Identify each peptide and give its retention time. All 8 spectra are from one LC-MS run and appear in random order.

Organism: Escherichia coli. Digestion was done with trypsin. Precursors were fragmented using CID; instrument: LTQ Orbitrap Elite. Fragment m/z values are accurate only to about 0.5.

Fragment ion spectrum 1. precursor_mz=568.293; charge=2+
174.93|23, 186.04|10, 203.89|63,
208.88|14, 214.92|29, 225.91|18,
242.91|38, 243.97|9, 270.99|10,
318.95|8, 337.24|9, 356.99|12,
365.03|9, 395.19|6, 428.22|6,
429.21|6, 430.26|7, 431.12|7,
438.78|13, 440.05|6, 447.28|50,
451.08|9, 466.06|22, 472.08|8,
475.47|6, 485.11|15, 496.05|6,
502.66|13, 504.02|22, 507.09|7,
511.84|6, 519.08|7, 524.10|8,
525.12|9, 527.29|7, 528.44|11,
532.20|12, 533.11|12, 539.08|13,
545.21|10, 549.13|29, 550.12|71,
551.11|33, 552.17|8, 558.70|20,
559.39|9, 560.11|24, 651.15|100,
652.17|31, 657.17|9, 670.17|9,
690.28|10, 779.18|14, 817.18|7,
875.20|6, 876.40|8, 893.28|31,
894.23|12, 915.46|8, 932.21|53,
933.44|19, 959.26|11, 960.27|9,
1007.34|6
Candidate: LENKGQFDGK (99%)
Peak annotations: y2-H2O at 186.04; y2 at 203.89; a2 at 214.92; b2 at 242.91; y3 at 318.95; b3 at 356.99; y8++ at 447.28; y4 at 466.06; b4 at 485.11; y9++ at 511.84; b5-H2O at 524.10; b5-NH3 at 525.12; precursor-H2O++ at 559.39; y6 at 651.15; y6 iso1 at 652.17; b6 at 670.17; y7 at 779.18; b7 at 817.18; y8-H2O at 875.20; y8 at 893.28; y8 iso1 at 894.23; b8 at 932.21
RT: 15.4 min

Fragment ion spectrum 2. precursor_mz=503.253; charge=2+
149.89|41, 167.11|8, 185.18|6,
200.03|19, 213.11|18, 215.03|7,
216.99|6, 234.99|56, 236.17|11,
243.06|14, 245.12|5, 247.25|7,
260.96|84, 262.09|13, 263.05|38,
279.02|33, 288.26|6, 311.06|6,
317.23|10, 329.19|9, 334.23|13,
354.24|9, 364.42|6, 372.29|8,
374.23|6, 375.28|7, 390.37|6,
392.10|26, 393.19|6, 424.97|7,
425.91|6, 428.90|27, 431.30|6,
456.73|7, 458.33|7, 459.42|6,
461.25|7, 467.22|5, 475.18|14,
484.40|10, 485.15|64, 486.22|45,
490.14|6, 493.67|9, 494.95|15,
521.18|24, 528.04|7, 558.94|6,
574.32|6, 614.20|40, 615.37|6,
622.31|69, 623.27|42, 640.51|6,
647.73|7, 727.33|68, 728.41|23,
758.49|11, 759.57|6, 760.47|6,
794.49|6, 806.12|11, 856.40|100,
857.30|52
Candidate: AKGDIEIEM (99%)
Peak annotations: y1 at 149.89; b2 at 200.03; b5++ at 243.06; y2-H2O at 260.96; y2 at 279.02; y3 at 392.10; y3 iso1 at 393.19; b5-H2O at 467.22; b5 at 485.15; y4 at 521.18; b6 at 614.20; b6 iso1 at 615.37; b7 at 727.33; b7 iso1 at 728.41; b8 at 856.40; b8 iso1 at 857.30
RT: 78.2 min

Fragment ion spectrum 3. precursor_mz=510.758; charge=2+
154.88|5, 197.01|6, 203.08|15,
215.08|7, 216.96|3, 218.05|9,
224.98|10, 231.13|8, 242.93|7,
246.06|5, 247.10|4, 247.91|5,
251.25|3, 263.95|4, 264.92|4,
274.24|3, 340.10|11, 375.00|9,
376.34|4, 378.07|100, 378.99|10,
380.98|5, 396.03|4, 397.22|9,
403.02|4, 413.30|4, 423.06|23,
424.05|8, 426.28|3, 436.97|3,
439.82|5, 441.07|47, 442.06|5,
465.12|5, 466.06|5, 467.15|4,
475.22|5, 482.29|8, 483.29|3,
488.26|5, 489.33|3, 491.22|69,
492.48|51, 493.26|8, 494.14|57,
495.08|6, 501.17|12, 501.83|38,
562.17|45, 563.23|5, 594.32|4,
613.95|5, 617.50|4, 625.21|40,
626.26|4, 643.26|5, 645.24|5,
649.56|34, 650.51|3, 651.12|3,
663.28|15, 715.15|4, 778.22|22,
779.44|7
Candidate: EIDTAIC(cam)AK (99%)
Peak annotations: a2 at 215.08; y2 at 218.05; b2-H2O at 224.98; b3-H2O at 340.10; y3 at 378.07; y3 iso1 at 378.99; b4-H2O at 441.07; b4-H2O iso1 at 442.06; y4 at 491.22; precursor-H2O++ at 501.83; y5 at 562.17; y5 iso1 at 563.23; b6-H2O at 625.21; b6-H2O iso1 at 626.26; b6 at 643.26; y6-H2O at 645.24; y6 at 663.28; y7 at 778.22
RT: 41.5 min

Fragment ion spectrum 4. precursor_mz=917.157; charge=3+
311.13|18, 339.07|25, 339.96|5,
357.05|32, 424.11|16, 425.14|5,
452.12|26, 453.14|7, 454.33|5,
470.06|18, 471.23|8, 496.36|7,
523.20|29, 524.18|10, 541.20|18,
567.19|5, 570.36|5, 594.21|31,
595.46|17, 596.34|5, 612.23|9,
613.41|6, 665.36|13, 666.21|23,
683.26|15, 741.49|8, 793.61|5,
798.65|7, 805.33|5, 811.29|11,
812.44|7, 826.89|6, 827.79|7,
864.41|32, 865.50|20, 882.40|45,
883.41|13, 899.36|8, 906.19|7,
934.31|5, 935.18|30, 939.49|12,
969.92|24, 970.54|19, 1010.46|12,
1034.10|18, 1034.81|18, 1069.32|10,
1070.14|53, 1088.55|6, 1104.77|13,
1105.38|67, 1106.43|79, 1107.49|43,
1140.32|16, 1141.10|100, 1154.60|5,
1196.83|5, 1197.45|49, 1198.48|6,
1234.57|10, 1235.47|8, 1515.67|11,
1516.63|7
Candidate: ENIIAAAQAGASGYVVKPFTAATLEEK (99%)
Peak annotations: b3-H2O at 339.07; b3 at 357.05; b4-H2O at 452.12; b4 at 470.06; b5-H2O at 523.20; b5 at 541.20; b6-H2O at 594.21; b6 at 612.23; b7-NH3 at 666.21; b7 at 683.26; b8 at 811.29; b8 iso1 at 812.44; y15++ at 826.89; b9-H2O at 864.41; b9-H2O iso1 at 865.50; b9 at 882.40; b9 iso1 at 883.41; y18++ at 934.31; b10 at 939.49; y19++ at 969.92; b11 at 1010.46; y20++ at 1034.10; y21++ at 1069.32; y10-H2O at 1088.55; y22++ at 1105.38; y10 at 1106.43; y10 iso1 at 1107.49; y23++ at 1140.32; b13 at 1154.60; y24++ at 1197.45; y11 at 1234.57; y11 iso1 at 1235.47; b16 at 1515.67; b16 iso1 at 1516.63
RT: 134.8 min

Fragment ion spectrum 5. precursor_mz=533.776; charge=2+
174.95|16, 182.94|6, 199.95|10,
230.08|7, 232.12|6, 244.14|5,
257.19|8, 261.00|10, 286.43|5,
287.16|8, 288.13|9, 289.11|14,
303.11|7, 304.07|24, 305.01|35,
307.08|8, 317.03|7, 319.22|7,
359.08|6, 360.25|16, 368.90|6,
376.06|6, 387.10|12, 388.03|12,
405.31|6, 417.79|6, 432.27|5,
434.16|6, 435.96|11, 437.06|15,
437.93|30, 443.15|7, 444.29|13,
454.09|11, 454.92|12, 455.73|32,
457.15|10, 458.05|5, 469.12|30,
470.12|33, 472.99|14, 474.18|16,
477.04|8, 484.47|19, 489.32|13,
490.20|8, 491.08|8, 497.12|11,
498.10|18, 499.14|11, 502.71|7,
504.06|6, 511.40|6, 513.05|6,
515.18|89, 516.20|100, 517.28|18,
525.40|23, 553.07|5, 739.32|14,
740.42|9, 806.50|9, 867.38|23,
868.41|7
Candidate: AQGAGGQHVNK (99%)
Peak annotations: b2-NH3 at 182.94; b2 at 199.95; y2-NH3 at 244.14; b3 at 257.19; y2 at 261.00; y3 at 360.25; y9++ at 434.16; y4 at 497.12; b7-NH3 at 553.07; y7 at 739.32; y7 iso1 at 740.42; b9 at 806.50; y9 at 867.38; y9 iso1 at 868.41
RT: 6.9 min

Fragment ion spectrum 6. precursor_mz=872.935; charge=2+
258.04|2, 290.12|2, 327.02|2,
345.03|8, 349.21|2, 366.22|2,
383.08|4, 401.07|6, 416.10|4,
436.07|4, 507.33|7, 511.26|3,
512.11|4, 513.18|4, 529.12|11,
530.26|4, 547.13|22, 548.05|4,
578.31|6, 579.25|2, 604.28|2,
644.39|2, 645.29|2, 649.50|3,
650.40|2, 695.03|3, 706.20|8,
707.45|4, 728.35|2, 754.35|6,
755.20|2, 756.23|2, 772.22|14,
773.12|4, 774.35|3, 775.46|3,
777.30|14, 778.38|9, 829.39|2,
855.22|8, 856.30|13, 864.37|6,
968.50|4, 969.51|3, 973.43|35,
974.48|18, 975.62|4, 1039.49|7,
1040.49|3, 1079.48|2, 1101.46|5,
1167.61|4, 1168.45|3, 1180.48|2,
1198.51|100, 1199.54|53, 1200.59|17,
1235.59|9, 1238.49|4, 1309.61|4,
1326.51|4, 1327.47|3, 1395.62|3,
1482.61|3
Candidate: AMSEQPQPVAGAAASTTK (99%)
Peak annotations: b3 at 290.12; y3 at 349.21; b4-H2O at 401.07; y4 at 436.07; y5 at 507.33; b5-H2O at 529.12; b5-H2O iso1 at 530.26; b5 at 547.13; b5 iso1 at 548.05; y6 at 578.31; y6 iso1 at 579.25; y8 at 706.20; y15++ at 728.35; b7-H2O at 754.35; b7 at 772.22; b7 iso1 at 773.12; y9 at 777.30; b9 at 968.50; b9 iso1 at 969.51; y11 at 973.43; y11 iso1 at 974.48; b10 at 1039.49; b10 iso1 at 1040.49; b11-NH3 at 1079.48; y12 at 1101.46; y13-H2O at 1180.48; y13 at 1198.51; y13 iso1 at 1199.54; b13 at 1238.49; y14 at 1326.51; y14 iso1 at 1327.47
RT: 41.6 min

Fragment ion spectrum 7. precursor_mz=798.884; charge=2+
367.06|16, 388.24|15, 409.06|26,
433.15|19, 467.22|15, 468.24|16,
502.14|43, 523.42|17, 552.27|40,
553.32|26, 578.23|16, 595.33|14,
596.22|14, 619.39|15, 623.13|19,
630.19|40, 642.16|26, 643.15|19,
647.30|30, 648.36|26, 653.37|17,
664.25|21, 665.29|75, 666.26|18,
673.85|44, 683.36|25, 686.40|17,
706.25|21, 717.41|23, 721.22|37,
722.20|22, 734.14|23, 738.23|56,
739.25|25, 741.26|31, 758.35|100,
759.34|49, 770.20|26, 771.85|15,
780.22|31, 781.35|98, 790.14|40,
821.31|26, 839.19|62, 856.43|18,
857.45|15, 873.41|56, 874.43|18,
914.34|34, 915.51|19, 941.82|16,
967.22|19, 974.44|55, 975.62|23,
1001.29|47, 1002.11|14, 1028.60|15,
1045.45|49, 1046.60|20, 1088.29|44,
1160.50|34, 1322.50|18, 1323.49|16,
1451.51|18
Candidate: YSGEDATDQKNLQK (99%)
Peak annotations: y3 at 388.24; a4 at 409.06; y4 at 502.14; y9++ at 523.42; b5 at 552.27; b6 at 623.13; y5 at 630.19; y12++ at 673.85; b7-H2O at 706.25; y13++ at 717.41; y6 at 758.35; y6 iso1 at 759.34; precursor-H2O++ at 790.14; b8 at 839.19; y7 at 873.41; y7 iso1 at 874.43; b9 at 967.22; y8 at 974.44; y8 iso1 at 975.62; y9 at 1045.45; y9 iso1 at 1046.60; y10 at 1160.50; b12 at 1322.50; b12 iso1 at 1323.49
RT: 24.2 min

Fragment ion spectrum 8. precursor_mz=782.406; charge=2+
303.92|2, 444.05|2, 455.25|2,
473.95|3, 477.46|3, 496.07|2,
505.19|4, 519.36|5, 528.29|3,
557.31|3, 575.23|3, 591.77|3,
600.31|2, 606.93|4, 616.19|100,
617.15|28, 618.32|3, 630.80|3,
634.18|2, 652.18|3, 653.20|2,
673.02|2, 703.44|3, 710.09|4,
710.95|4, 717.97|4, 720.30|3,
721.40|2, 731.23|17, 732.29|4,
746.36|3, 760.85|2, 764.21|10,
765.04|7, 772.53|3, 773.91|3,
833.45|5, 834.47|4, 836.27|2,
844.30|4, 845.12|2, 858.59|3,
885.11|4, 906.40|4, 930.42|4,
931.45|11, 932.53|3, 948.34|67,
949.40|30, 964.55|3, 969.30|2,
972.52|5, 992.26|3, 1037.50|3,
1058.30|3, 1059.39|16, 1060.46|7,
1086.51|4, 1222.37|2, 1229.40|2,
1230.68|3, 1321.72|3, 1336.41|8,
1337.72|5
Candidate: KVNYSQIDPALC(cam)R (99%)
Peak annotations: b4 at 505.19; b5-NH3 at 575.23; y5 at 616.19; y5 iso1 at 617.15; b6 at 720.30; y6 at 731.23; y6 iso1 at 732.29; b7 at 833.45; y7 at 844.30; y7 iso1 at 845.12; b8-H2O at 930.42; b8-NH3 at 931.45; b8-NH3 iso1 at 932.53; b8 at 948.34; b8 iso1 at 949.40; y8 at 972.52; y9 at 1059.39; y9 iso1 at 1060.46; y11 at 1336.41
RT: 71.2 min